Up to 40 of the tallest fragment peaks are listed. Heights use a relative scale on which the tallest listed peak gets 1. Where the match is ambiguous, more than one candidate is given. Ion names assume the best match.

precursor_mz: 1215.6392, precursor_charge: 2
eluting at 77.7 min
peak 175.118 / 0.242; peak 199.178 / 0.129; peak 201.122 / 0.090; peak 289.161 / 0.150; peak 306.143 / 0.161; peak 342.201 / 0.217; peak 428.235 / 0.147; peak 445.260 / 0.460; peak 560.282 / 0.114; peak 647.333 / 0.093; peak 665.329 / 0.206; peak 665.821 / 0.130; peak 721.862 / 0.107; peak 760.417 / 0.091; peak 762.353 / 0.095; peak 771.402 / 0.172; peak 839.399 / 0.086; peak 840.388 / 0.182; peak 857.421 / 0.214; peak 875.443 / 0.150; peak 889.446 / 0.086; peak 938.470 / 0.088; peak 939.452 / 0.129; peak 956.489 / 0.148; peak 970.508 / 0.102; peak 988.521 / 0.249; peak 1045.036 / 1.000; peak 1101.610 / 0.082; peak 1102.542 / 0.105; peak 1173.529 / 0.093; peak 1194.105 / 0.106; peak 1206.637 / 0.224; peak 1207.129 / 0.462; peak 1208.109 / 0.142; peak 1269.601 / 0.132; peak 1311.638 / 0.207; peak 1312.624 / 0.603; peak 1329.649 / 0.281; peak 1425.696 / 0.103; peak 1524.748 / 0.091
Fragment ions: 175.118 -> y1, 289.161 -> y2, 445.260 -> y3, 560.282 -> y4, 857.421 -> y7, 956.489 -> y8, 1329.649 -> y11, 665.329 -> y11^2, 721.862 -> y12^2, 771.402 -> y13^2, 1045.036 -> y18^2, 1102.542 -> y19^2, 342.201 -> b3, 760.417 -> b7, 889.446 -> b8, 988.521 -> b9, 1101.610 -> b10, 428.235 -> y3-NH3, 839.399 -> y7-H2O, 840.388 -> y7-NH3, 938.470 -> y8-H2O, 939.452 -> y8-NH3, 1311.638 -> y11-H2O, 1312.624 -> y11-NH3, 1425.696 -> y12-NH3, 1524.748 -> y13-NH3, 970.508 -> b9-H2O, 199.178 -> a2, 1206.637 -> prec-H2O^2, 1207.129 -> prec-NH3^2, 306.143 -> internal-GTF
Best hit: LIDLGTFEVIPFEVPAEDRNR, probability 99%
Modified residues: none; Cleavages seen: 12 of 20; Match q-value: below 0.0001; Protein match: GLNA, glutamine synthase (GLNA, B7G6Q6); Neutral mass: 2429.264 Da; Order not fixed by the main ion series: L4-F7, P11-E13, P15-E17

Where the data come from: Sampled organism(s): Phaeodactylum tricornutum. Experimental condition: material: cells. The protein sample was treated with trypsin for digestion. Run on Q Exactive Plus.